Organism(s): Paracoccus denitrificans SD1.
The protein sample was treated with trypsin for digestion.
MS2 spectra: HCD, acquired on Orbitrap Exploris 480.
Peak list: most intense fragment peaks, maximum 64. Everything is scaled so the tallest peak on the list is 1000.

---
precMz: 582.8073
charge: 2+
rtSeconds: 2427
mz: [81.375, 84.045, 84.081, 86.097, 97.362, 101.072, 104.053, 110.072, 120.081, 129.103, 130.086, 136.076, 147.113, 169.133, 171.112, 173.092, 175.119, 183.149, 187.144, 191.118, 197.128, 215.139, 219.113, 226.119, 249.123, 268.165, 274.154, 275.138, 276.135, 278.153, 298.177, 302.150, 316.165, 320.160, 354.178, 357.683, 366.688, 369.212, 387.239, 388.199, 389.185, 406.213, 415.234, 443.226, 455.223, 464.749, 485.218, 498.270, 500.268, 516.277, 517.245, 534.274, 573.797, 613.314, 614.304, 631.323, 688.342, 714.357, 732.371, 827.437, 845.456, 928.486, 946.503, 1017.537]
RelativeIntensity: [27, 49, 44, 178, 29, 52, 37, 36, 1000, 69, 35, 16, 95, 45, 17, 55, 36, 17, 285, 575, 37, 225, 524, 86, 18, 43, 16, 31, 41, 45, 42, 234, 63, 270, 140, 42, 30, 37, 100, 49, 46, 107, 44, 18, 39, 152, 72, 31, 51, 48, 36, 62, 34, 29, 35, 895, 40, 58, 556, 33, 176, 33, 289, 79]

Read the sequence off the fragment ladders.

Neutral precursor mass: 1163.600 Da, from m/z 582.8073 at charge 2+.

y ladder as read from the C-terminus, with water plus a proton (19.018) as the base:
y1 147.113: +128.095 = K
y2 278.153: +131.040 = M
y3 406.213: +128.060 = Q
y4 534.274: +128.061 = Q
y5 631.323: +97.049 = P
y6 732.371: +101.048 = T
y7 845.456: +113.085 = L/I
y8 946.503: +101.047 = T
y9 1017.537: +71.034 = A
How far from the last y ion to MH+? 147.07 = F

b ions: N-terminus first, starting mass one proton (1.007):
b2 219.113: +218.106 = tentatively A + F, order unknown
b3 320.160: +101.047 = T

Peptide match FATLTPQQMK; calc. mass 1163.601 Da. Caveat: nothing in these steps tells L from I.

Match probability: 99%
Peaks accounted for: imm. Q-NH3 (84.045); imm. K-NH3 (84.081); imm. L/I (86.097); imm. Q (101.072); imm. M (104.053); imm. F (120.081); y1-H2O+ (129.103); y1-NH3+ (130.086); y1+ (147.113); internal AT (173.092); internal TL-CO (187.144); a2+ (191.118); internal TL-H2O (197.128); internal TL (215.139); b2+ (219.113); internal PQ (226.119); y2+ (278.153); b3-H2O+ (302.150); y5++ (316.165); b3+ (320.160); internal PQQ (354.178); y6-H2O++ (357.683); y6++ (366.688); y3-H2O+ (388.199); y3-NH3+ (389.185); y3+ (406.213); b4-H2O+ (415.234); internal TPQQ (455.223); y8-H2O++ (464.749); internal PQQM (485.218); y9-H2O++ (500.268); b5-H2O+ (516.277); y4-NH3+ (517.245); y4+ (534.274); prec-H2O++ (573.797); y5+ (631.323); y6-H2O+ (714.357); y6+ (732.371); y7-H2O+ (827.437); y7+ (845.456); y8-H2O+ (928.486); y8+ (946.503); y9+ (1017.537)